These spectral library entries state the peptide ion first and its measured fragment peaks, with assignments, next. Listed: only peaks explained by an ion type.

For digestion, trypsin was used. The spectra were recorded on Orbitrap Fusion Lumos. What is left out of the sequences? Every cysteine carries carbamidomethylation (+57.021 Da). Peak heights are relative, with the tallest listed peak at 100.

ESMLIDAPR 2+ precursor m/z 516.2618
102.055 (6%) = a1+
104.053 (22%) = imm(M)
159.076 (2%) = internal DA-CO
175.119 (13%) = y1+
187.070 (3%) = internal DA
189.087 (8%) = a2+
191.084 (3%) = internal SM-CO
199.071 (15%) = b2-H2O+
199.180 (13%) = internal LI-CO
217.082 (9%) = b2+
217.136 (11%) = internal ML-CO
219.079 (4%) = internal SM
227.176 (9%) = internal LI
245.131 (4%) = internal ML
255.145 (16%) = y2-NH3+
272.171 (14%) = y2+
300.154 (3%) = internal IDA
326.180 (3%) = y3-NH3+
330.111 (35%) = b3-H2O+
332.164 (2%) = internal SML
343.208 (70%) = y3+
348.121 (12%) = b3+
408.225 (6%) = y7++
441.209 (3%) = y4-NH3+
443.194 (9%) = b4-H2O+
458.235 (89%) = y4+
461.205 (3%) = b4+
554.290 (3%) = y5-NH3+
571.320 (100%) = y5+
684.403 (63%) = y6+
798.421 (6%) = y7-NH3+
815.445 (25%) = y7+
902.478 (6%) = y8+
Confidence in the match: 0.99